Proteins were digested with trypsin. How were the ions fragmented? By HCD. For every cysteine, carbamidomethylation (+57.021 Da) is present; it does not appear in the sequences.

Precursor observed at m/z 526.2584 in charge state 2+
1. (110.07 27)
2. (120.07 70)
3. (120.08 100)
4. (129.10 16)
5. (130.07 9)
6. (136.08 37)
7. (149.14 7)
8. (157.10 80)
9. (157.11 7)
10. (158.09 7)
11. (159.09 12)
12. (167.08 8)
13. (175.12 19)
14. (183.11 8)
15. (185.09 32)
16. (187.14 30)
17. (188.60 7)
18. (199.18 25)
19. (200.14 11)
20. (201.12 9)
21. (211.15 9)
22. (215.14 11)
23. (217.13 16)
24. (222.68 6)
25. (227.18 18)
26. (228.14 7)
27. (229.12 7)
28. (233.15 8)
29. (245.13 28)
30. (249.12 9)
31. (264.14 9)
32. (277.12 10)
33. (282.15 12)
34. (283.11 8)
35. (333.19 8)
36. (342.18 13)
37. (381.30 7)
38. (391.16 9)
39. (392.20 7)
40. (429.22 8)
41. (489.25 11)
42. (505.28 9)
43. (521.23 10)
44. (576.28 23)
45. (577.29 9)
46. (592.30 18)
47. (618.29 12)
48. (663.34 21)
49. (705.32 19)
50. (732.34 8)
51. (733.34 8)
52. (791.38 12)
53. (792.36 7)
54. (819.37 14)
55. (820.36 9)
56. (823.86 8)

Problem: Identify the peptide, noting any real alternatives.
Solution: SPPFFENLT
Reliability: near certain

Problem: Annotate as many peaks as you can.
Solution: {"120.07": "y1", "120.08": "imm. F", "157.10": "a2", "167.08": "b2-18", "185.09": "b2", "200.14": "int. NL-28", "215.14": "y2-18", "217.13": "int. PF-28", "228.14": "int. NL", "233.15": "y2", "245.13": "int. PF", "249.12": "int. FE-28", "264.14": "b3-18", "277.12": "int. FE", "282.15": "b3", "342.18": "int. PPF", "392.20": "int. PFF", "429.22": "b4", "489.25": "int. PPFF", "576.28": "b5", "618.29": "int. PPFFE", "705.32": "b6", "819.37": "b7"}

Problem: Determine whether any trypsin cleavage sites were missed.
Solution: Count: 0.

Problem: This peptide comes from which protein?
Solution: Cytoplasmic aconitate hydratase (ACO1, P21399), residues 645 to 653.

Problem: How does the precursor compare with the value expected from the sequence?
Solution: The calculated value is m/z 526.2584, and the resulting error is 0.0 ppm.

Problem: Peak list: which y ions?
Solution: y1 and y2.